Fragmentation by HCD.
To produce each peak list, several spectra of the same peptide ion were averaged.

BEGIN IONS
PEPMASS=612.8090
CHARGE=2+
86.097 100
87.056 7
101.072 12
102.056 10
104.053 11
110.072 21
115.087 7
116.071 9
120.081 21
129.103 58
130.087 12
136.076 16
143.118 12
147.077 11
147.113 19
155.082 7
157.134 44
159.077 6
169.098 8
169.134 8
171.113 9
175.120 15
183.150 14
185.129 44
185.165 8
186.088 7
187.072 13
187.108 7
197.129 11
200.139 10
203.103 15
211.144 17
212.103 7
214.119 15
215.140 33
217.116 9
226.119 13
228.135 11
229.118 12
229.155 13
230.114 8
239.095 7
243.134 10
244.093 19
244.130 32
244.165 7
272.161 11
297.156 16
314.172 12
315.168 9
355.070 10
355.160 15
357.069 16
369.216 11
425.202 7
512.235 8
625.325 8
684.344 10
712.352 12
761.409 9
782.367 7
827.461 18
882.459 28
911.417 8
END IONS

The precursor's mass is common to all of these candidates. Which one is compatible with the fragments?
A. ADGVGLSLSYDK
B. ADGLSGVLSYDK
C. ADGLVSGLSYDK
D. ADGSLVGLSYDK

A (ADGVGLSLSYDK). Matched b and y ions stand at 8 for A, 6 for B, 6 for C and 6 for D.

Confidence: near certain, 99%
Identified fragments:
* 86.10 = imm L/I
* 129.10 = y1-H2O
* 130.09 = y1-NH3
* 136.08 = imm Y
* 147.11 = y1
* 159.08 = a2
* 187.07 = b2
* 214.12 = internal GVG
* 244.09 = b3
* 244.13 = y2-H2O
* 425.20 = y3
* 512.24 = y4
* 625.33 = y5
* 712.35 = y6
* 882.46 = y8